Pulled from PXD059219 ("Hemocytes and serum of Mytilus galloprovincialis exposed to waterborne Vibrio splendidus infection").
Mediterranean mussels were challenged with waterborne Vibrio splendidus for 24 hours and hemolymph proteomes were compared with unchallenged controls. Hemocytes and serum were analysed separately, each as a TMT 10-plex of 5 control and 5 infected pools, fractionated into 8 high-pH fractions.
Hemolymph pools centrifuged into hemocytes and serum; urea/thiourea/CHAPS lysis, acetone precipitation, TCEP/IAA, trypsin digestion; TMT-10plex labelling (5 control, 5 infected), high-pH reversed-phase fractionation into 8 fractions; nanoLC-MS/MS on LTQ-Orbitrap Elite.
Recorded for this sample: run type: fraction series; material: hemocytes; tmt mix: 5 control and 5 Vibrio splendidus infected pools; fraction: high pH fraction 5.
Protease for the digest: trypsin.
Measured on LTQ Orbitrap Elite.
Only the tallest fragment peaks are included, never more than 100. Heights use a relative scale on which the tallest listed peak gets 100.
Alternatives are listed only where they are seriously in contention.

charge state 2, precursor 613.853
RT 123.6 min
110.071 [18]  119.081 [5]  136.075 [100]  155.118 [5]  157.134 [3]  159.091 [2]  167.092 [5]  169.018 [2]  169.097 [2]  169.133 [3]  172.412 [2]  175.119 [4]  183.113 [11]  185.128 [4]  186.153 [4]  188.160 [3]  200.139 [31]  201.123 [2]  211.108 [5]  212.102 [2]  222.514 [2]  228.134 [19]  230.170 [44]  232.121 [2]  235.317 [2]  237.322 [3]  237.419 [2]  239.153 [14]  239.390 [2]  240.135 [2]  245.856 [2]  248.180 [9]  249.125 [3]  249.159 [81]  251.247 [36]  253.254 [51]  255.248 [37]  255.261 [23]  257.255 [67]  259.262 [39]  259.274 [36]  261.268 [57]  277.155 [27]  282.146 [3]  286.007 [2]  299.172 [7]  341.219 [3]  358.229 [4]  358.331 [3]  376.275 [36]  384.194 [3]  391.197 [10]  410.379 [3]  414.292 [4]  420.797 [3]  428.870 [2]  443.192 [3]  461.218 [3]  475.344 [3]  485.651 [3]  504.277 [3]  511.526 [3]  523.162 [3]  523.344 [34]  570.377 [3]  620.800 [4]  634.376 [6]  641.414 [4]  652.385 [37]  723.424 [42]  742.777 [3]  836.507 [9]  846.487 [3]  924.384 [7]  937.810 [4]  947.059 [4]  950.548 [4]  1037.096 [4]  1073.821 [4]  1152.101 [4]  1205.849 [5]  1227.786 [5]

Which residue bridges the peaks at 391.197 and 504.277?
For a gap of 113.080, the match is leucine or isoleucine (L/I), with residue mass 113.084.

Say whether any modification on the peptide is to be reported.
Yes. Present: a TMT 6/10/11-plex tag on K8.

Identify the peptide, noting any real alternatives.
YINLAEFK[TMT6plex] - 99%

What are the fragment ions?
Imm-Y	136.075
a2	249.159
intact tag	230.170
y4	723.424
y3	652.385
y1	376.275
y2	523.344
b2	277.155
b3	391.197
y5	836.507
int NLA	299.172
y3-H2O	634.376
y6	950.548
b4	504.277
int INL	341.219